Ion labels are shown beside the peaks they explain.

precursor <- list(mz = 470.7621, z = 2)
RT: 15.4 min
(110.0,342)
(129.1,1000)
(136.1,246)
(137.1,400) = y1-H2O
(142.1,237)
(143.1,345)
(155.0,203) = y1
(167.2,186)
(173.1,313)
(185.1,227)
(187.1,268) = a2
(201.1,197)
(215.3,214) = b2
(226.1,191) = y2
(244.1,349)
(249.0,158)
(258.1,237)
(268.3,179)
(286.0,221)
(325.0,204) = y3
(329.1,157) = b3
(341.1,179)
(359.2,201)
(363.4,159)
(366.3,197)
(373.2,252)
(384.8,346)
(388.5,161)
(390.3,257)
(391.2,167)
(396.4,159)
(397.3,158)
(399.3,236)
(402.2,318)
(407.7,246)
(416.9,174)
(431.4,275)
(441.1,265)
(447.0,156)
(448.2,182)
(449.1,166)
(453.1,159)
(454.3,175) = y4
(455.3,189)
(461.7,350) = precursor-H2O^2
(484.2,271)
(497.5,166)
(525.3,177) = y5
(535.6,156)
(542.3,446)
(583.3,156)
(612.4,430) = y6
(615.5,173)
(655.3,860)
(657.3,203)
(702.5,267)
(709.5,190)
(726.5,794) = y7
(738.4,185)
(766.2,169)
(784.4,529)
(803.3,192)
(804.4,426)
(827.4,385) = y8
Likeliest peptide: LTNSAEVAK[Label:13C(6)15N(2)], high, 99%
Modified residues: a heavy SILAC label on K9
Calculated mass: 939.5117 Da
Precursor mass error: -2.1 ppm
Protein: Heat shock 70 kDa protein 14 (HSPA14, Q0VDF9)
Observed mass: 939.510 Da

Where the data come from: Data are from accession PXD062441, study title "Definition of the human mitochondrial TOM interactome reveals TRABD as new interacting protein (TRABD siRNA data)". organism=Homo sapiens. Recorded for this sample: strain: HEK293 Flp-In T-REx; material: whole cell lysate; medium: SILAC DMEM high glucose with 10% dialyzed FBS; time: 72 h after siRNA transfection; silac mix: TRABD siRNA versus non-targeting siRNA. The enzyme used for digestion was trypsin. MS/MS on Orbitrap Ascend, fragmentation by HCD. Fragment tolerance: 0.5 m/z.